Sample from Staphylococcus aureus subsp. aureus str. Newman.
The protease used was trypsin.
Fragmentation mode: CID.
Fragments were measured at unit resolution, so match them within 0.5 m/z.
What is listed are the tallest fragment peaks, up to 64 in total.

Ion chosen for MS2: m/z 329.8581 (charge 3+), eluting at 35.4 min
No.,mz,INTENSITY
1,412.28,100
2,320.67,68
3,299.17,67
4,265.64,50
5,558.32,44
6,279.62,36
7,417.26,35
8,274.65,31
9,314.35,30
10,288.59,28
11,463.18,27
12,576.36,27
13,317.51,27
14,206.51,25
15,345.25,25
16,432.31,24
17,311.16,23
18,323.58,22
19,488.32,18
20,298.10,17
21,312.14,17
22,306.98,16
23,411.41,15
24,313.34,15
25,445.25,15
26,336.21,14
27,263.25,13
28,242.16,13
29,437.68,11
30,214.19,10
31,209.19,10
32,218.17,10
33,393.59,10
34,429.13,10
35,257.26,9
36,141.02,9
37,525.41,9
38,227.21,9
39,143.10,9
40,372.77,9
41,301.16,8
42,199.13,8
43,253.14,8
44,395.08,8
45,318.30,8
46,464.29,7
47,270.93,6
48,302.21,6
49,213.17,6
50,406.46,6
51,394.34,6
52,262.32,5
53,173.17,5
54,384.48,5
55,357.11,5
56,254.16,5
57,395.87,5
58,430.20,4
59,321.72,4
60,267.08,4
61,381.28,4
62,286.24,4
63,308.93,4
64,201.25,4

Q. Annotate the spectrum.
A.
y4++	263.25
b2+	267.08
b5++	288.59
y2+	299.17
a3+ or b6-H2O++	336.21
b6++	345.25
y3+	412.28
b4+	463.18
b4+ M+1	464.29
y4+	525.41
b5+	576.36

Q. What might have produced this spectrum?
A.
- EHPVLLNR(+10.01) - 95%

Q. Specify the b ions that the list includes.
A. b2, b4, b5 and b6.

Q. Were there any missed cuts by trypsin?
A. It has none.